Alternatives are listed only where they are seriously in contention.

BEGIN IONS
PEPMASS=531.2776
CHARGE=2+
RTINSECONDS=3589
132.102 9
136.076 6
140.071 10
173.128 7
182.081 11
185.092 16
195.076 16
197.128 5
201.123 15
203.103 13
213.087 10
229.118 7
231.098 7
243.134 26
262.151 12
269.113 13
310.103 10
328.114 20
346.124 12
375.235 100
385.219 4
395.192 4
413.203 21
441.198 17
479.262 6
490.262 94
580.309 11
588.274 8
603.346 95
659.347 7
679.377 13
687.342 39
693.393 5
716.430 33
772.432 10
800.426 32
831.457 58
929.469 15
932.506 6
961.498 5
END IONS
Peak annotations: 262.151 y2 +RS, 375.235 y3 +I, 490.262 y4 +D, 603.346 y5 +L, 716.430 y6 +L, 831.457 y7 +D, 932.506 y8 +T, 231.098 b2 +ET, 346.124 b3 +D, 213.087 b2-H2O, 328.114 b3-H2O, 441.198 b4-H2O, 203.103 a2, 201.123 int DL-CO, 229.118 int DL, 385.219 int DIR
Sequence: ETDLLDIRS
Confidence in the match: near certain, 99%
Modifications: none; Chemical formula: C44H76N12O18; Theoretical neutral mass: 1060.5401 Da; Precursor mass error: +0.6 ppm; Bonds covered: 7 of 8; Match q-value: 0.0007; Protein: Annexin A11 (ANXA11, P50995); Location: 463-471; Neutral mass: 1060.541 Da

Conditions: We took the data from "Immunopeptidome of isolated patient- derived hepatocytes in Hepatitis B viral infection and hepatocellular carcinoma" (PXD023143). Biological source: Homo sapiens. Experimental condition: extract: HLA-I bound peptides (immunoprecipitation). Undigested sample; no protease applied. Recorded with HCD fragmentation (instrument: Orbitrap Fusion Lumos).